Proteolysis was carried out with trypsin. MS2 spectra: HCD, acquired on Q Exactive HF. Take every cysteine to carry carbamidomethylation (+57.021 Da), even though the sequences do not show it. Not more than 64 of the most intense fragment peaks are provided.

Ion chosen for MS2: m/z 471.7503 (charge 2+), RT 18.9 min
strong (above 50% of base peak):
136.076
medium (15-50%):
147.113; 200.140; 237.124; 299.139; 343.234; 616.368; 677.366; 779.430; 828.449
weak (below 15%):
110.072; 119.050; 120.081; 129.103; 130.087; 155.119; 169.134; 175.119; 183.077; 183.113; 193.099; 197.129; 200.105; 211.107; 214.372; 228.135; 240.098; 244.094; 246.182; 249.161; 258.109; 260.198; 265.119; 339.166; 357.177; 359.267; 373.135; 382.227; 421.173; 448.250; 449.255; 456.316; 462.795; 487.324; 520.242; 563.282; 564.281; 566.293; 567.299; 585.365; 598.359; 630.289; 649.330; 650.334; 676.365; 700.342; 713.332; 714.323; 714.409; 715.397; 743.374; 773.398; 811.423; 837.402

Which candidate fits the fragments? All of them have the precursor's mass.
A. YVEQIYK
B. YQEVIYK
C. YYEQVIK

C, namely YYEQVIK.

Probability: 99%
Marked peaks: y1-18 = 129.103, y1-17 = 130.087, imm Y = 136.076, y1 = 147.113, y2 = 260.198, a2 = 299.139, y3 = 359.267, int YEQ = 421.173, y4 = 487.324, int YEQV = 520.242, y5-18 = 598.359, y5 = 616.368, y6 = 779.430
Likely also present: INEEIPVK (2+, m/z 471.27): b2 = 228.135, y2 = 246.182, y3 = 343.234, b3 = 357.177, y4 = 456.316, y5 = 585.365, y6 = 714.409, y7 = 828.449